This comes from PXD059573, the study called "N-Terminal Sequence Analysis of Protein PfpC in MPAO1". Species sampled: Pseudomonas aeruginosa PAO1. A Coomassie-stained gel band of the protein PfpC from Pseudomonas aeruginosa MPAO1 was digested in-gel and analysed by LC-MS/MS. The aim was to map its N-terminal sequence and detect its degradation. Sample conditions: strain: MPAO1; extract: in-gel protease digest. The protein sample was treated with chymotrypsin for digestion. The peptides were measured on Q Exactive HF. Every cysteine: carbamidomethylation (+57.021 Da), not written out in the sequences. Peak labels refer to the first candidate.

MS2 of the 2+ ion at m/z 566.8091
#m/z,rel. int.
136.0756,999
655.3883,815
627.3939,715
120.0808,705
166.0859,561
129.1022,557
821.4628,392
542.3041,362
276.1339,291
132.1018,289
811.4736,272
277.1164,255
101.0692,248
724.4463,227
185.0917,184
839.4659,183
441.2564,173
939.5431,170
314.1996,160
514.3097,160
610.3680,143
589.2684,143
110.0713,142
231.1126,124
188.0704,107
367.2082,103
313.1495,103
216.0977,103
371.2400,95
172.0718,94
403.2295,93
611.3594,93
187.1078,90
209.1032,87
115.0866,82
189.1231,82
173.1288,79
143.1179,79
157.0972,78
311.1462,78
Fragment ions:
  166.09 y1
  172.07 b2
  441.26 b4
  542.30 b5
  655.39 b6
  839.47 b8
  276.13 y2-H2O
  277.12 y2-NH3
  821.46 b8-H2O
  514.31 a5
  627.39 a6
  811.47 a8
  313.15 int(PSQ)
  371.24 int(IRT)
  120.08 imm. F
Top candidate: GNIRTLPSQF
Estimated probability: 0.99
Modified residues: none | Formula: C50H81N15O15 | Precursor mass error: -0.0 ppm | Share of listed intensity explained: 53% | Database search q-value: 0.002 | Organism: Pseudomonas aeruginosa | Residues whose order the peaks leave open: G1-N2, I3-R4, P7-S8